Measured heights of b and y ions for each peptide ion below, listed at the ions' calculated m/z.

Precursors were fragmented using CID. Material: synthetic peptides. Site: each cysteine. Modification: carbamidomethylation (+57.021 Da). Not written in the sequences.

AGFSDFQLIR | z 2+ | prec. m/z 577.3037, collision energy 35
[175.119,13%] = y1
[276.134,15%] = b3
[288.203,39%] = y2
[363.166,12%] = b4
[401.287,40%] = y3
[439.740,2%] = y7^2
[478.193,31%] = b5
[513.274,100%] = y8^2
[529.346,40%] = y4
[541.785,15%] = y9^2
[625.262,14%] = b6
[676.414,61%] = y5
[753.320,20%] = b7
[791.441,58%] = y6
[866.404,29%] = b8
[878.473,94%] = y7
[979.488,38%] = b9
[1025.542,5%] = y8

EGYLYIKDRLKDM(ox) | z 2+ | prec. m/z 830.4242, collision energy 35
[281.080,3%] = y2
[350.135,8%] = b3
[409.175,4%] = y3
[463.219,4%] = b4
[517.787,1%] = y8^2
[522.259,3%] = y4
[569.798,1%] = b9^2
[599.318,11%] = y9^2
[626.282,15%] = b5
[655.860,7%] = y10^2
[678.360,31%] = y5
[690.388,31%] = b11^2
[737.392,7%] = y11^2
[739.366,100%] = b6
[747.901,85%] = b12^2
[765.903,14%] = y12^2
[793.387,20%] = y6
[921.482,31%] = y7
[982.488,21%] = b8
[1034.566,27%] = y8
[1138.589,6%] = b9
[1197.630,15%] = y9
[1251.673,7%] = b10
[1310.714,1%] = y10
[1379.768,7%] = b11
[1494.795,1%] = b12

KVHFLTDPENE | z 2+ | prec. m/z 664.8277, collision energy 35
[228.171,2%] = b2
[262.103,9%] = y2
[365.230,6%] = b3
[469.758,7%] = b8^2
[488.199,70%] = y4
[512.298,8%] = b4
[534.280,5%] = b9^2
[551.246,3%] = y9^2
[591.301,61%] = b10^2
[600.780,3%] = y10^2
[603.226,14%] = y5
[625.382,18%] = b5
[704.273,7%] = y6
[726.430,17%] = b6
[817.357,11%] = y7
[841.457,100%] = b7
[938.509,2%] = b8
[964.426,11%] = y8
[1067.552,20%] = b9
[1101.485,5%] = y9
[1181.595,2%] = b10

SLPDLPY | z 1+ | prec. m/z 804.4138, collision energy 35
[279.134,10%] = y2
[298.176,2%] = b3
[392.218,3%] = y3
[413.203,3%] = b4
[526.287,100%] = b5
[604.298,76%] = y5
[623.340,7%] = b6